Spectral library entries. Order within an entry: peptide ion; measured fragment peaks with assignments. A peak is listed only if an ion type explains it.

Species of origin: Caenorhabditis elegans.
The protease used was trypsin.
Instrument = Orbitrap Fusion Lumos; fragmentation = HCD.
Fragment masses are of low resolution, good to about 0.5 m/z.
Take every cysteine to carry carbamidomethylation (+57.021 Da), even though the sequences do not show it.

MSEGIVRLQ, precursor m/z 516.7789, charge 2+
201.06 14 b2-H2O
219.07 26 b2
260.09 8 y2
314.83 3 y5^2
330.05 17 b3-H2O
405.09 9 b4
416.30 28 y3
451.26 4 y8^2
490.33 6 a5
617.22 3 b6
628.46 20 y5
629.33 3 y5 M+1
668.48 4 y6-NH3
685.52 100 y6
686.49 7 y6 M+1
773.47 8 b7
796.56 8 y7-H2O
814.46 82 y7
815.37 10 y7 M+1
886.48 5 b8
901.53 88 y8
902.57 8 y8 M+1
Est. probability: 0.99